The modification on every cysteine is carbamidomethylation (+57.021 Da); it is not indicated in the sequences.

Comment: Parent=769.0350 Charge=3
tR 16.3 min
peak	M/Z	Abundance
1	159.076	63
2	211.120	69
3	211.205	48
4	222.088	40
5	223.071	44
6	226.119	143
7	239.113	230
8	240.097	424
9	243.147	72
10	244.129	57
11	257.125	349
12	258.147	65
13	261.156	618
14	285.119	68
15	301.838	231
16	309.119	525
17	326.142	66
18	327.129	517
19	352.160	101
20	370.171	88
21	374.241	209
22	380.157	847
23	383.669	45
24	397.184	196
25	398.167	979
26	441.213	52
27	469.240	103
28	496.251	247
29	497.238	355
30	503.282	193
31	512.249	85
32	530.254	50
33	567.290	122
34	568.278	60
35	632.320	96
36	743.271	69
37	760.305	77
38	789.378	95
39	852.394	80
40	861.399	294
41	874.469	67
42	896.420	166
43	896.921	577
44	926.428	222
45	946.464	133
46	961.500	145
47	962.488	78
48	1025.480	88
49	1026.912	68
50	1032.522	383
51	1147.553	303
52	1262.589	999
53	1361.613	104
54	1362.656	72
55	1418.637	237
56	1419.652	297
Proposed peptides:
1. QQSAVAGSGTGVDDASNKEQ(+0.98)INK (fairly high, 95%)
Mods: deamidation on Q20
Molecular formula: C92H153N29O40
Mass error: +0.1 ppm
Share of listed intensity explained: 61%
Bond coverage: 11 of 22
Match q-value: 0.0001
From protein: Uncharacterized protein (SMACR_00703, A0A8S8ZWT8)
Position in protein: 21-43
Neutral mass: 2304.083 Da
Order taken from the database: S3-V5, A6-V12, N17-K18, N22-K23
Fragment ions: 261.156 [y2], 374.241 [y3], 503.282 [y4], 632.320 [y5], 874.469 [y7], 961.500 [y8], 1032.522 [y9], 1147.553 [y10], 1262.589 [y11], 896.420 [y18++], 257.125 [b2], 243.147 [y2-H2O], 244.129 [y2-NH3], 852.394 [y17-NH3++], 239.113 [b2-H2O], 240.097 [b2-NH3], 326.142 [b3-H2O], 327.129 [b3-NH3], 397.184 [b4-H2O], 398.167 [b4-NH3], 496.251 [b5-H2O], 497.238 [b5-NH3], 567.290 [b6-H2O], 568.278 [b6-NH3], 926.428 [b11-H2O], 159.076 [int. SA], 258.147 [int. KE]

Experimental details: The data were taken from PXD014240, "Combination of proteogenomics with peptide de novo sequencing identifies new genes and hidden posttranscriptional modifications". Origin (species): Sordaria macrospora. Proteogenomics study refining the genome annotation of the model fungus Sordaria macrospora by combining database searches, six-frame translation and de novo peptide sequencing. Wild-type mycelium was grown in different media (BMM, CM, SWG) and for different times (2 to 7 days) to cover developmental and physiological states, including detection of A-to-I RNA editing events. Recorded for this sample: strain: R19027 (wild type); genotype: wild type; genome: PRJNA391581; material: mycelium; time: 7 days; medium: BMM liquid medium; method: trypsin digestion, pH 8. Enzyme used for proteolysis: trypsin.